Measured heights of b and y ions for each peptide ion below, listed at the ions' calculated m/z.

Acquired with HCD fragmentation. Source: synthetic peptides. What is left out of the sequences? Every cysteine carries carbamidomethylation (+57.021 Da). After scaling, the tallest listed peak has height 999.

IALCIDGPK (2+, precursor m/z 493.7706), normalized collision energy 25
185.128 559 b2
298.213 60 b3
301.187 110 y3
345.168 20 y6++
401.710 380 y7++
416.214 50 y4
437.229 50 y8++
458.243 20 b4
529.298 130 y5
686.354 10 b6
689.329 470 y6
802.413 999 y7
873.450 539 y8

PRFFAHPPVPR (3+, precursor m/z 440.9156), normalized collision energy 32
175.119 70 y1
234.650 150 y4++
254.161 60 b2
272.172 140 y2
283.176 729 y5++
310.171 20 b5++
371.240 60 y3
378.701 110 b6++
401.230 10 b3
427.227 20 b7++
468.293 999 y4
548.298 90 b4
565.346 619 y5
619.335 519 b5
756.394 400 b6

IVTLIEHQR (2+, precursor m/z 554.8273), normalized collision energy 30
175.119 50 y1
213.160 290 b2
303.178 30 y2
314.207 140 b3
341.685 50 y5++
398.227 90 y6++
440.236 200 y3
448.751 410 y7++
498.285 170 y8++
569.279 310 y4
682.363 440 y5
795.447 250 y6
896.495 999 y7
995.563 120 y8

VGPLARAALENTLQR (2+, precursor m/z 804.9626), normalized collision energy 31
157.097 30 b2
175.119 999 y1
254.150 170 b3
303.178 110 y2
367.234 80 b4
416.262 140 y3
438.271 120 b5
489.790 40 b10++
517.309 110 y4
546.812 80 b11++
586.331 50 y10++
594.372 270 b6
597.336 220 b12++
621.849 60 y11++
631.352 599 y5
653.878 40 b13++
665.409 60 b7
726.918 110 y13++
736.446 110 b8
755.428 90 y14++
760.395 220 y6
849.531 160 b9
873.479 220 y7
944.516 260 y8
978.573 420 b10
1015.553 450 y9
1092.616 90 b11
1193.664 160 b12
1306.748 190 b13
1434.806 260 b14
1452.828 70 y13

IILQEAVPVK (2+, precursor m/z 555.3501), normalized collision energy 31
147.113 110 y1
227.175 130 b2
246.181 30 y2
343.234 999 y3
442.302 150 y4
468.318 40 b4
513.340 180 y5
597.361 20 b5
642.382 480 y6
668.398 40 b6
767.466 10 b7

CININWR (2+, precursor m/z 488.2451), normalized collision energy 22
175.119 30 y1
274.122 260 b2
351.688 10 y5++
361.198 60 y2
388.165 120 b3
475.241 230 y3
501.249 50 b4
588.325 150 y4
615.292 10 b5
702.368 999 y5
815.452 50 y6

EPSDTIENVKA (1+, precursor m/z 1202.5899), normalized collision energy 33
218.150 956 y2
431.261 825 y4
530.209 825 b5
560.304 999 y5
643.293 956 b6
673.388 304 y6
772.336 608 b7
774.436 608 y7
886.379 608 b8
985.447 565 b9
1073.547 478 y10

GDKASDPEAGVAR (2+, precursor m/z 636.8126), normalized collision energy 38
173.056 20 b2
175.119 60 y1
246.156 20 y2
301.151 20 b3
372.188 140 b4
402.246 20 y4
459.220 20 b5
473.283 130 y5
550.788 30 y11++
574.247 50 b6
602.326 20 y6
699.378 999 y7
814.405 60 y8
901.437 200 y9
972.474 180 y10

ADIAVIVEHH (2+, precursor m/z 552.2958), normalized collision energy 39
156.077 789 y1
187.071 220 b2
293.136 470 y2
300.155 999 b3
317.669 30 y5++
371.193 370 b4
422.178 250 y3
470.261 80 b5
521.247 340 y4
634.331 370 y5
733.399 200 y6
804.436 190 y7

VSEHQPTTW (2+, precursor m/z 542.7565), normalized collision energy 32
187.108 110 b2
205.097 699 y1
306.145 480 y2
453.209 280 b4
504.245 80 y4
581.268 999 b5
678.321 40 b6
779.368 190 b7
880.416 150 b8
898.405 50 y7

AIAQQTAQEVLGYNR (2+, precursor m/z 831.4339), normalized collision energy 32
175.119 340 y1
185.128 519 b2
256.166 180 b3
289.162 220 y2
384.224 80 b4
452.225 150 y3
509.247 799 y4
512.283 110 b5
613.330 70 b6
622.331 649 y5
721.399 440 y6
850.442 490 y7
941.469 50 b9
978.500 599 y8
1049.537 829 y9
1150.585 999 y10
1278.644 739 y11
1406.702 130 y12
1477.739 200 y13
1487.749 40 b14

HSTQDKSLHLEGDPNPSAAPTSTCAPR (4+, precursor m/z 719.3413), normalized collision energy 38
175.119 130 y1
225.098 220 b2
272.172 100 y2
343.209 50 y3
445.213 150 y8++
483.564 110 b13+++
503.239 70 y4
517.754 70 b9++
553.929 30 b15+++
569.231 90 b5
574.296 60 b10++
604.287 110 y5
638.818 80 b11++
667.328 60 b12++
691.319 230 y6
697.326 40 b6
724.842 599 b13++
773.368 100 b14++
792.367 270 y7
830.390 390 b15++
889.420 999 y8
897.442 50 b8
960.457 190 y9
1031.494 170 y10
1034.501 90 b9
1092.519 30 b21++
1118.526 50 y11
1215.579 50 y12